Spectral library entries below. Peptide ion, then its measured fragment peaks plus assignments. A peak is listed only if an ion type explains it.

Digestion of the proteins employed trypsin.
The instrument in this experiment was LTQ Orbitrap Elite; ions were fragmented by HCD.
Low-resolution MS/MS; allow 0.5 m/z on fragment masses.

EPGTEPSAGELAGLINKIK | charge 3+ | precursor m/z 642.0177
209.1: 11 <b2-18>
367.1: 12 <b4-18 or y10(3+)>
478.2: 10 <b10(2+)>
615.5: 8 <y5>
657.6: 5 <y13(2+)>
680.3: 3 <b7-18>
706.2: 100 <y14(2+)>
761.7: 12 <y15-18(2+)>
770.7: 11 <y15(2+)>
785.6: 11 <y7>
786.7: 4 <y7 isotope>
849.8: 9 <y17(2+)>
856.6: 8 <y8>
955.5: 4 <b10>
969.8: 4 <y9>
How sure: near certain, 99%

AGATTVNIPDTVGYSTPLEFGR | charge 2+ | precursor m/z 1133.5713
283.2: 4 <b4-18>
301.2: 3 <b4>
379.3: 7 <y3>
384.2: 8 <b5-18>
402.2: 4 <b5>
483.3: 9 <b6-18>
501.3: 4 <b6>
508.3: 2 <y4>
597.3: 8 <b7-18>
598.3: 9 <b7-17>
615.3: 7 <b7>
710.5: 8 <b8-18>
711.4: 8 <b8-17>
718.5: 11 <y6>
719.4: 3 <y6 isotope>
728.4: 14 <b8>
729.4: 5 <b8 isotope>
819.5: 3 <y7>
906.5: 6 <y8>
907.6: 3 <y8 isotope>
1069.6: 3 <y9>
1126.6: 15 <y10>
1127.6: 9 <y10 isotope>
1225.7: 4 <y11>
1226.6: 3 <y11 isotope>
1326.8: 13 <y12>
1327.8: 9 <y12 isotope>
1441.8: 3 <y13>
1538.9: 92 <y14>
1539.8: 100 <y14 isotope>
1651.9: 7 <y15>
1652.9: 6 <y15 isotope>
1766.0: 11 <y16>
How sure: near certain, 99%

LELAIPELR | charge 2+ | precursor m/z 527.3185
157.1: 10 <y1-18>
175.1: 11 <y1>
215.2: 47 <a2>
243.1: 49 <b2>
288.2: 100 <y2>
314.3: 8 <y5(2+)>
356.2: 16 <b3>
357.2: 5 <b3 isotope>
409.3: 3 <b4-18>
427.2: 19 <b4>
428.1: 6 <b4 isotope>
514.3: 73 <y4>
515.3: 15 <y4 isotope>
627.4: 19 <y5>
628.3: 5 <y5 isotope>
698.4: 37 <y6>
699.5: 9 <y6 isotope>
749.4: 9 <b7-17>
766.5: 62 <b7>
767.4: 16 <b7 isotope>
811.5: 63 <y7>
812.5: 22 <y7 isotope>
940.6: 7 <y8>
How sure: near certain, 99%